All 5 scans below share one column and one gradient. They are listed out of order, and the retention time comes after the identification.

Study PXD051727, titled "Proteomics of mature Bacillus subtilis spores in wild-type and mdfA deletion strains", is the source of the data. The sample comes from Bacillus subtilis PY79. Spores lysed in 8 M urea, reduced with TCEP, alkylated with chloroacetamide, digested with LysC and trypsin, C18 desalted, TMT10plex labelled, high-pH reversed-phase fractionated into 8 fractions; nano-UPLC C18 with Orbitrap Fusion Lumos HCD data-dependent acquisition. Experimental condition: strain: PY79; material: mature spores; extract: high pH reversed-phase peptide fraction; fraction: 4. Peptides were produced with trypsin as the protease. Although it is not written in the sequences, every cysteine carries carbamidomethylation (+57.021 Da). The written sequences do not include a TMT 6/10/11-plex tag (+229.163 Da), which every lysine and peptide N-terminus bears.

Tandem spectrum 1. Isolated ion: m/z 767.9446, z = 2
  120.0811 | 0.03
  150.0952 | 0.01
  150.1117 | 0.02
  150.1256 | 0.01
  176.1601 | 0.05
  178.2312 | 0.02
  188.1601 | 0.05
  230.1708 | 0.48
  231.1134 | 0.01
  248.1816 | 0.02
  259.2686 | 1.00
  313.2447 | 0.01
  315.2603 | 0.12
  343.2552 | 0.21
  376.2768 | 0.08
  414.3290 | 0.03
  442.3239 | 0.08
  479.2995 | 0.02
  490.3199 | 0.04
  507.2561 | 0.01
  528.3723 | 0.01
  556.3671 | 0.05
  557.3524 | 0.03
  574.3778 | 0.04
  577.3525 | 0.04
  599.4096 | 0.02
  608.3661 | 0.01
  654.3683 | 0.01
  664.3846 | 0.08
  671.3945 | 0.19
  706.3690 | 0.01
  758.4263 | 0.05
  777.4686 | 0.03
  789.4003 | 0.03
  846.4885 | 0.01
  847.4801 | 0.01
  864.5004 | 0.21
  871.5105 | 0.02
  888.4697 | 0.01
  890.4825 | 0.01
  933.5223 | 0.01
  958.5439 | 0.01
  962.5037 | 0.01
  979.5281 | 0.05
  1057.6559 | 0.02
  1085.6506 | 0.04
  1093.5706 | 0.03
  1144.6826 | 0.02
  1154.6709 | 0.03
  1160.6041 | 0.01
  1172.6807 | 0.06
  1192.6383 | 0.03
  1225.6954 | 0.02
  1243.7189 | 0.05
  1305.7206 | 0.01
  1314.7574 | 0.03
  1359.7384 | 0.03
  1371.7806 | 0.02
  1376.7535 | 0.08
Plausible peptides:
* LVNN(+0.98)SISSNK, 99%
Annotation: tag ion (230.17) | a1 (315.26) | b1 (343.26) | y1 (376.28) | a2 (414.33) | b2 (442.32) | y2 (490.32) | a3 (528.37) | b3 (556.37) | y3 (577.35) | b4-NH3 (654.37) | y4 (664.38) | b4 (671.39) | b5 (758.43) | y5 (777.47) | y6-H2O (846.49) | y6-NH3 (847.48) | y6 (864.50) | b6 (871.51) | b7 (958.54) | y7-NH3 (962.50) | y7 (979.53) | y8 (1093.57) | y9 (1192.64)
tR = 42.3 min

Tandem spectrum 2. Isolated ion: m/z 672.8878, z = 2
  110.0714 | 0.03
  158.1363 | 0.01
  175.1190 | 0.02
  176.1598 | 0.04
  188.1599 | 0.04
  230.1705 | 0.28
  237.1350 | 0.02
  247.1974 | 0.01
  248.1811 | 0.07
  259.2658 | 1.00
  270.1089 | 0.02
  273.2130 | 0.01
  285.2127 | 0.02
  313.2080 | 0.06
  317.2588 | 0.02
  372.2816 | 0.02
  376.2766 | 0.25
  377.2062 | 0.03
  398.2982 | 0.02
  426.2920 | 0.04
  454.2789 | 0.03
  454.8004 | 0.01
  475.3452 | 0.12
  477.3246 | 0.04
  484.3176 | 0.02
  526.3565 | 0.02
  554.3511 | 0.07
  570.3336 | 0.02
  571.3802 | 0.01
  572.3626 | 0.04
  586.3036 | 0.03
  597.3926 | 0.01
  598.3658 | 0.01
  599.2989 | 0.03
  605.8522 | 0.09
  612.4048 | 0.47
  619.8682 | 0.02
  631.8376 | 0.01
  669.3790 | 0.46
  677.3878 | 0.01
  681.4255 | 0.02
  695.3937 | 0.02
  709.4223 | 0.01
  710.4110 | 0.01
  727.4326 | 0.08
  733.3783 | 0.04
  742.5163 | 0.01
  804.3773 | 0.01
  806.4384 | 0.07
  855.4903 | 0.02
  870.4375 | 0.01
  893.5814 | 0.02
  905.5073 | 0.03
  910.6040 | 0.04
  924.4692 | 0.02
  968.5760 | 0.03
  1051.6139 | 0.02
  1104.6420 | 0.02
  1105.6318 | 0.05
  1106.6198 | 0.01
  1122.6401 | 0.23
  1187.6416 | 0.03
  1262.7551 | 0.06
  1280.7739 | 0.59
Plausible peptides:
* M(+15.99)LQN(+0.98)HVK, 99%
Annotation: imm(H) (110.07) | tag ion (230.17) | y1 (376.28) | b1 (377.21) | b2-CH4SO (426.29) | y2 (475.35) | b3-CH4SO (554.35) | y3 (612.40) | b4-CH4SO (669.38) | y4-H2O (709.42) | y4-NH3 (710.41) | y4 (727.43) | b4 (733.38) | b5-CH4SO (806.44) | y5 (855.49) | b5 (870.44) | b6-CH4SO (905.51) | y6 (968.58)
tR = 25.3 min

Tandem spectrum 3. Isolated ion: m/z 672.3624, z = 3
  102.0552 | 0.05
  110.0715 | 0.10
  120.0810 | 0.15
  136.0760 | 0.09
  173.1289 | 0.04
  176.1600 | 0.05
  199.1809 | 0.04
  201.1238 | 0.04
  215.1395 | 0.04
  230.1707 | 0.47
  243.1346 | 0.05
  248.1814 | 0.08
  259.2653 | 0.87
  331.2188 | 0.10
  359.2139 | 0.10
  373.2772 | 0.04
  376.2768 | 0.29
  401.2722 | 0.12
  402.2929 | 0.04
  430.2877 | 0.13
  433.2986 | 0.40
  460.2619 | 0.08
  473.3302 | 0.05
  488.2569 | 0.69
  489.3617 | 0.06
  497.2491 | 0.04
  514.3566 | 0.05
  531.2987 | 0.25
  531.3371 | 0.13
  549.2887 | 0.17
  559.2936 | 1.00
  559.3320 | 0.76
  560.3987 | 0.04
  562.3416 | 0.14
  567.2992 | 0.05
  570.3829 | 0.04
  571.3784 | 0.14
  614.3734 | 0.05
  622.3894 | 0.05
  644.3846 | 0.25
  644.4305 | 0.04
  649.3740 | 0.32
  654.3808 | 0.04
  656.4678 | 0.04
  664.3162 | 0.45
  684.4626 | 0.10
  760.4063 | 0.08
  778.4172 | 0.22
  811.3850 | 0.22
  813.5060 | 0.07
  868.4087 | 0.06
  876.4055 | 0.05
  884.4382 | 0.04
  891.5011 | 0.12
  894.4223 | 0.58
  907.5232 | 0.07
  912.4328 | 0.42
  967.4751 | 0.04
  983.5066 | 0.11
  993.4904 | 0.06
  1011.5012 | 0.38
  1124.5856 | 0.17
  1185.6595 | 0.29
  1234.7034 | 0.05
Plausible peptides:
* GFDN(+0.98)FTVLLESEGK, 99%
Annotation: imm(E) (102.06) | imm(F) (120.08) | tag ion (230.17) | y1 (376.28) | y2 (433.30) | b3 (549.29) | y3 (562.34) | y4 (649.37) | b4 (664.32) | y5-H2O (760.41) | y5 (778.42) | b5 (811.39) | a6 (884.44) | y6 (891.50) | b6-H2O (894.42) | b6 (912.43) | a7 (983.51) | b7-H2O (993.49) | b7 (1011.50) | b8 (1124.59)
tR = 100.4 min

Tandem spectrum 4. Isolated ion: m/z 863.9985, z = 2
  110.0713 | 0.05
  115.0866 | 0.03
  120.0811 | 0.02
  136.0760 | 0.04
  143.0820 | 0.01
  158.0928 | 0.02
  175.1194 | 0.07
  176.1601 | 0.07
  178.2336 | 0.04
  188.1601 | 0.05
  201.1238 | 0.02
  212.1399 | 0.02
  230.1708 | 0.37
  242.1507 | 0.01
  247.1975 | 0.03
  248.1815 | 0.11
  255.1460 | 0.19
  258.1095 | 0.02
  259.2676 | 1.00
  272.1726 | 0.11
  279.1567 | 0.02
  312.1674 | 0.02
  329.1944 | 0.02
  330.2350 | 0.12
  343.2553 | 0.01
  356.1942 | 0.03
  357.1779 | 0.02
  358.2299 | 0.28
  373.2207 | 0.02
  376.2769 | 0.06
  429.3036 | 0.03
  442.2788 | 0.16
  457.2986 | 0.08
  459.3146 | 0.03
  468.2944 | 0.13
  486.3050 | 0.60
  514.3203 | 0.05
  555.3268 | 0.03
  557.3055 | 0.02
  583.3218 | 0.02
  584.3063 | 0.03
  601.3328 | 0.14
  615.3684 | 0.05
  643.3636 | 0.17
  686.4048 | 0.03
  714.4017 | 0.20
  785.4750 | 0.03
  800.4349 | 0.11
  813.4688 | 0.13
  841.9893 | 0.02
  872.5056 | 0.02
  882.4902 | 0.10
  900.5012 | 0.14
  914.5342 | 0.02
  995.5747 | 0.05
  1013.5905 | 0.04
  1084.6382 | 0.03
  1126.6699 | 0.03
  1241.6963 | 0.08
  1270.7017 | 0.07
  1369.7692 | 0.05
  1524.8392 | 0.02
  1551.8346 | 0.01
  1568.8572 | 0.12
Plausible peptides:
* QVGEAVSILN(+0.98)LTPR, 99%
Annotation: y1-NH3 (158.09) | y1 (175.12) | internal-SI (201.12) | tag ion (230.17) | y2-NH3 (255.15) | internal-GEA (258.11) | y2 (272.17) | a1 (330.24) | y3-NH3 (356.19) | internal-VGEA (357.18) | b1 (358.23) | y3 (373.22) | a2 (429.30) | b2 (457.30) | y4-H2O (468.29) | y4 (486.31) | b3 (514.32) | y5-H2O (583.32) | y5-NH3 (584.31) | y5 (601.33) | a4 (615.37) | b4 (643.36) | a5 (686.40) | b5 (714.40) | a6 (785.48) | b6 (813.47) | a7 (872.51) | b7-H2O (882.49) | b7 (900.50) | y8 (914.53) | b8-H2O (995.57) | b8 (1013.59) | y10 (1084.64) | b9 (1126.67) | b10 (1241.70) | y12 (1270.70) | y13 (1369.77)
tR = 71.2 min

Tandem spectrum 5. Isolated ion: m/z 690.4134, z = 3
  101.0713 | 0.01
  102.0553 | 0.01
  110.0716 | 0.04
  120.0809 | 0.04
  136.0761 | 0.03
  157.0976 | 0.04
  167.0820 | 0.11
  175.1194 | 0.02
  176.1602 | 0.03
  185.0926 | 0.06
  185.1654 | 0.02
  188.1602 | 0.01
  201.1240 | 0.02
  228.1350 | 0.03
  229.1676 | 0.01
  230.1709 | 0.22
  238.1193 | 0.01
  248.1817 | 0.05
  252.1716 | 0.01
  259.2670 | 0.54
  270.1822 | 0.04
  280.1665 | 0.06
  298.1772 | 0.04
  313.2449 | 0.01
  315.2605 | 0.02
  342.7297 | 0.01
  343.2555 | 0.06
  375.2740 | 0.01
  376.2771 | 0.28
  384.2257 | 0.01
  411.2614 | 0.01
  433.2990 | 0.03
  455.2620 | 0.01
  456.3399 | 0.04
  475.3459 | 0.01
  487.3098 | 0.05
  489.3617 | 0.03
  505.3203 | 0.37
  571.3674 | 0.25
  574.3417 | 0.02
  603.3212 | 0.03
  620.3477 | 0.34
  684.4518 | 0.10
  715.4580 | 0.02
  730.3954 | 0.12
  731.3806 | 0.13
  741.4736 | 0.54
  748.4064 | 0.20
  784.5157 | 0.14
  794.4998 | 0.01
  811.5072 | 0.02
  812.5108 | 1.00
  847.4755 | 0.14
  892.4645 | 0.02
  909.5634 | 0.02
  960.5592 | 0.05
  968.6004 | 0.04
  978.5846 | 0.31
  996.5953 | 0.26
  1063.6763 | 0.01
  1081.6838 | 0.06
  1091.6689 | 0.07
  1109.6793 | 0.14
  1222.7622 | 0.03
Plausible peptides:
* LLDLGAPSIIVQN(+0.98)EK, 99%
Annotation: imm(Q) (101.07) | imm(E) (102.06) | internal-PS-CO (157.10) | internal-PS-H2O (167.08) | internal-PS (185.09) | internal-SI (201.12) | internal-VQ (228.14) | tag ion (230.17) | internal-PSI-H2O (280.17) | internal-PSI (298.18) | a1 (315.26) | b1 (343.26) | y1 (376.28) | internal-PSII (411.26) | b2 (456.34) | y2-H2O (487.31) | y2 (505.32) | b3 (571.37) | y3-NH3 (603.32) | y3 (620.35) | b4 (684.45) | y4-H2O (730.40) | y4-NH3 (731.38) | b5 (741.47) | y4 (748.41) | a6 (784.52) | b6-H2O (794.50) | b6 (812.51) | y5 (847.48) | b7 (909.56) | y6 (960.56) | a8 (968.60) | b8-H2O (978.58) | b8 (996.60) | a9 (1081.68) | b9-H2O (1091.67) | b9 (1109.68) | b10 (1222.76)
tR = 90.2 min